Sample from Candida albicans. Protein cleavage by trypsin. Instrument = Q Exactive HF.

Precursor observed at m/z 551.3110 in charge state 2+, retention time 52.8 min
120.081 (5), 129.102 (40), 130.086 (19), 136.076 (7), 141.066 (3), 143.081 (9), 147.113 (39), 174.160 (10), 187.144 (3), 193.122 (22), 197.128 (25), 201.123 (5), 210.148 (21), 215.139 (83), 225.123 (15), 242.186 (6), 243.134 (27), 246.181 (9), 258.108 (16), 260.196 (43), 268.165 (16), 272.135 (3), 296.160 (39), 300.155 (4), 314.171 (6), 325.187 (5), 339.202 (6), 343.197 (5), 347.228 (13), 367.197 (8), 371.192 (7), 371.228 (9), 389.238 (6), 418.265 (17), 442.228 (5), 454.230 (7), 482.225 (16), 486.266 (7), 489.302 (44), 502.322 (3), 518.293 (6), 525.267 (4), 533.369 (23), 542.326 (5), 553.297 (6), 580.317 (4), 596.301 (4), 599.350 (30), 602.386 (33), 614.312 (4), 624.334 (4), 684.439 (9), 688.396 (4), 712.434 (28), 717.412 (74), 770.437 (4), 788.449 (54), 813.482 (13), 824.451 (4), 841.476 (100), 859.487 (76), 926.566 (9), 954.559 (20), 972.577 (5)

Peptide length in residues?
It has 11 residues.

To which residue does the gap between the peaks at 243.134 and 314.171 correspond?
The observed gap, 71.037, agrees with the residue mass of alanine (A), 71.037.

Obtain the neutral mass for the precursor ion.
From (m/z − 1.00728) × 2 we get 1100.607 Da.

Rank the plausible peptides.
ELAADIAATVK
Estimated probability: 0.99
Competing matches: -

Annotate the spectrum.
129.102 -> y1-H2O | 130.086 -> y1-NH3 | 143.081 -> internal AA | 147.113 -> y1 | 201.123 -> internal TV | 215.139 -> a2 | 225.123 -> b2-H2O | 243.134 -> b2 | 246.181 -> y2 | 258.108 -> internal AAD | 296.160 -> b3-H2O | 300.155 -> internal ADI | 314.171 -> b3 | 343.197 -> internal AATV | 347.228 -> y3 | 367.197 -> b4-H2O | 371.192 -> internal LAAD | 418.265 -> y4 | 482.225 -> b5-H2O | 489.302 -> y5 | 602.386 -> y6 | 717.412 -> y7 | 770.437 -> y8-H2O | 788.449 -> y8 | 841.476 -> y9-H2O | 859.487 -> y9 | 954.559 -> y10-H2O | 972.577 -> y10

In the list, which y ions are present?
y1, y2, y3, y4, y5, y6, y7, y8, y9 and y10.

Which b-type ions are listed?
b2 and b3.

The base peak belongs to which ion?
The ion at m/z 841.476 is y9-H2O, corresponding to the last 9 residues (AADIAATVK), charge 1+ after loss of water.